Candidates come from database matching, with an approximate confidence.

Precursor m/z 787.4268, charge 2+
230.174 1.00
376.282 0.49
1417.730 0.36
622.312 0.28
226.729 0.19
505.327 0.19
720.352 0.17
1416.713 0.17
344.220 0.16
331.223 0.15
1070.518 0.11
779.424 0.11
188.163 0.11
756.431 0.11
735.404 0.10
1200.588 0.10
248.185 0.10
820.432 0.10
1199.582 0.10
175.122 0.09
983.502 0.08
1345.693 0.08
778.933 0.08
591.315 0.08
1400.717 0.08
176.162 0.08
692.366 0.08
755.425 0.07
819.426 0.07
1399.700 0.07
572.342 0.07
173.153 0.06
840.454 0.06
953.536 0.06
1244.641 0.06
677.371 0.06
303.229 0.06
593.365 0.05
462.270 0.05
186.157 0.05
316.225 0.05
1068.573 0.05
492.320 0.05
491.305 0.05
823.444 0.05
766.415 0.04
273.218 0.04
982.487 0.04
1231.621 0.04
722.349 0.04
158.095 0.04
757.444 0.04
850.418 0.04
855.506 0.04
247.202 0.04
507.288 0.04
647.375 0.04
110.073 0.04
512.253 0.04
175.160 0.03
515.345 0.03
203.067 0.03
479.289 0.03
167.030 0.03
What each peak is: intact tag 230.174, a1 303.229, b1 331.223, y1 376.282, b2 462.270, y2 491.305, b3 591.315, y8²⁺ 622.312, a4 692.366, b4 720.352, y4 755.425, b5 819.426, b6 982.487
Sequences that fit: {"[+229.1629]-TMEEVYTDK[+229.1629]": 0.99}
Theoretical neutral mass: 1572.8111 Da
Precursor error: +17.7 ppm
Share of listed intensity explained: 40%
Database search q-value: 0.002
Precursor neutral mass: 1572.839 Da
Residues the ladder does not order: none

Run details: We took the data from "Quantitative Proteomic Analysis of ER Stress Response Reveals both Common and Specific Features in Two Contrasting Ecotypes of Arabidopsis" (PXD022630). The sample was taken from Arabidopsis thaliana. Proteins were proteolysed with trypsin. Recorded with HCD fragmentation (instrument: Q Exactive).